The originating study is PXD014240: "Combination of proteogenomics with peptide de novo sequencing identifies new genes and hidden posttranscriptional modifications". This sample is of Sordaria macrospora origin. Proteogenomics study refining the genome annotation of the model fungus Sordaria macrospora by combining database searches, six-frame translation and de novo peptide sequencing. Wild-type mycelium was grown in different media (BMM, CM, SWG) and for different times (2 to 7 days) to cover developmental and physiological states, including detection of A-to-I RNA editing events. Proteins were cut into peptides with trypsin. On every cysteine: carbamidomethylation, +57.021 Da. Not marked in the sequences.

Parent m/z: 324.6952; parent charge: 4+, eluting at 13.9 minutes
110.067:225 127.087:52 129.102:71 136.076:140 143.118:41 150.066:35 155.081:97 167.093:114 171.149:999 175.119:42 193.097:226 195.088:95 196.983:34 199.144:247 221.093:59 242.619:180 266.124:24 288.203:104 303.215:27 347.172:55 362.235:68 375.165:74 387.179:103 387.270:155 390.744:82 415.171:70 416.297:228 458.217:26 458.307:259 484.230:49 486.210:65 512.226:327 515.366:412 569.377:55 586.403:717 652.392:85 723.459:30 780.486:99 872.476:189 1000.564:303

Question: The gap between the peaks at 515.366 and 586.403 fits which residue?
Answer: The step is 71.037; alanine (A) has residue mass 71.037 and matches it.

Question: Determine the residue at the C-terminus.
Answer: Lysine, K.

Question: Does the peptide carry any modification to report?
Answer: No reportable modification.

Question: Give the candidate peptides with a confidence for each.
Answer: VVPGYGHAVLRK [0.99]

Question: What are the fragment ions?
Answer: y2 +RK = 303.215 | y3 +L = 416.297 | y4 +V = 515.366 | y5 +A = 586.403 | y6 +H = 723.459 | y6++ = 362.235 | y7 +G = 780.486 | y7++ = 390.744 | y9 +GY = 1000.564 | b2 +VV = 199.144 | y1-H2O = 129.102 | y5-NH3 = 569.377 | a2 = 171.149 | internal PG-CO = 127.087 | internal PG = 155.081 | internal GH-CO = 167.093 | internal GY-CO = 193.097 | internal GH = 195.088 | internal GY = 221.093 | internal GHA = 266.124 | internal PGYG = 375.165 | internal GYGH = 415.171 | internal PGYGH = 512.226 | imm. Y = 136.076

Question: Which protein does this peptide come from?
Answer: Citrate synthase (SMACR_05990, A0A8S8ZT26), residues 345 to 356 (other genes whose proteins hold it: 1).

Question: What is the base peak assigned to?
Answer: The signal at m/z 171.149 is annotated a2: the first 2 residues (VV), charge 1+, minus CO.

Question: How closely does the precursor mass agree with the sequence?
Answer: The expected m/z is 324.6950, making the error +0.5 ppm.

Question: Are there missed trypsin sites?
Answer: Uncut after R11; total 1.